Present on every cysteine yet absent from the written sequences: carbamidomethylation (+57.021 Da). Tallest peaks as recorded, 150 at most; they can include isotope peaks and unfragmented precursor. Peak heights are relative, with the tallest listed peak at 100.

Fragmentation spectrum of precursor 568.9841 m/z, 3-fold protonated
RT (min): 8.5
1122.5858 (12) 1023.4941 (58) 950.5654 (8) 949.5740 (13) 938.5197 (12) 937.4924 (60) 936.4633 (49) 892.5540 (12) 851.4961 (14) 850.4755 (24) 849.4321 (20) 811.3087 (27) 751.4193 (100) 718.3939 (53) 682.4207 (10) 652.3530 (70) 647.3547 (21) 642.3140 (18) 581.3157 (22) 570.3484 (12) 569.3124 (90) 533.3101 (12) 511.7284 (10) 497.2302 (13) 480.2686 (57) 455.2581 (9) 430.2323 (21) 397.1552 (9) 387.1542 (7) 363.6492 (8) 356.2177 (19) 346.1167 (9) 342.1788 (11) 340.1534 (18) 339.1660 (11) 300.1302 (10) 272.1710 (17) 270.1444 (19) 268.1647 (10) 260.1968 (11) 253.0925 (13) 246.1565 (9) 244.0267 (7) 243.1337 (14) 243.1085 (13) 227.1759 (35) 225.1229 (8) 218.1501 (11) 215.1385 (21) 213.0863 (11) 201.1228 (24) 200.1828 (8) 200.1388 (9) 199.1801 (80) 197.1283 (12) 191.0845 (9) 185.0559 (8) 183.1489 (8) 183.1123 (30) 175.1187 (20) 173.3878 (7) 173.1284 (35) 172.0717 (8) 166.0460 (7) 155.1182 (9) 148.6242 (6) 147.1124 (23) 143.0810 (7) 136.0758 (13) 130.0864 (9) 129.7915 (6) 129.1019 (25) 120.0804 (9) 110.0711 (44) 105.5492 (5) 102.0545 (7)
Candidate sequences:
  IIEINGQSVVATPHAR, probability 99%
Modified residues: none
Elemental formula: C74H125N23O23
Calculated mass: 1703.9319 Da
Precursor error: -0.8 ppm
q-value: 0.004
Annotation:
y7+ 751.4193
a2+ 199.1801
y6+ 652.3530
b9-NH3+ 937.4924
y4+ 480.2686
imm. H 110.0711
b2+ 227.1759
y5+ 581.3157
y1+ 175.1187
b3+ 356.2177
int. ATP 270.1444
int. NGQ 300.1302
y2+ 246.1565
a2+ isotope 200.1828
imm. E 102.0545

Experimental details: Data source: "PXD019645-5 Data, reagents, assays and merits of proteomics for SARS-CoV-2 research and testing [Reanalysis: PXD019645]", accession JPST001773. The enzyme used for digestion was trypsin. Spectra were acquired on Orbitrap Fusion Lumos.